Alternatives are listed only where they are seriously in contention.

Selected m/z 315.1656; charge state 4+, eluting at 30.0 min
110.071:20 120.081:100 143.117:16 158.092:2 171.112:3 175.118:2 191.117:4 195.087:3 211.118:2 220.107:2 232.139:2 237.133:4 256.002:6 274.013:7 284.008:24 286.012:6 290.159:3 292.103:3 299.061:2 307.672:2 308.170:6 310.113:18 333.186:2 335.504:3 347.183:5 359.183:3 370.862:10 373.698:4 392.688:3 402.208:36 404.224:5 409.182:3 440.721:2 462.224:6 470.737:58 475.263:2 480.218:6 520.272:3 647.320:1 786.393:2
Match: FAVHGDARATGR - 99%
From protein: Tubulin polymerization-promoting protein (TPPP, O94811)
Location: 58-69
Measured neutral mass: 1256.633 Da
Stretches of unproven order: D6-R8
Ion assignments:
| m/z | ion |
|---|---|
| 175.118 | y1 |
| 232.139 | y2 |
| 333.186 | y3 |
| 404.224 | y4 |
| 373.698 | y7^2 |
| 402.208 | y8^2 |
| 470.737 | y9^2 |
| 520.272 | y10^2 |
| 347.183 | y10^3 |
| 370.862 | y11^3 |
| 158.092 | y1-NH3 |
| 307.672 | y6-NH3^2 |
| 462.224 | y9-NH3^2 |
| 191.117 | a2 |
| 143.117 | internal-AV-CO |
| 171.112 | internal-AV |
| 195.087 | internal-HG |
| 237.133 | internal-VH |
| 308.170 | internal-AVH |
| 310.113 | internal-HGD |
| 409.182 | internal-VHGD |
| 110.071 | immonium H |
| 120.081 | immonium F |

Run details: Source species: Homo sapiens. Proteins were proteolysed with trypsin. Fragmentation technique: HCD.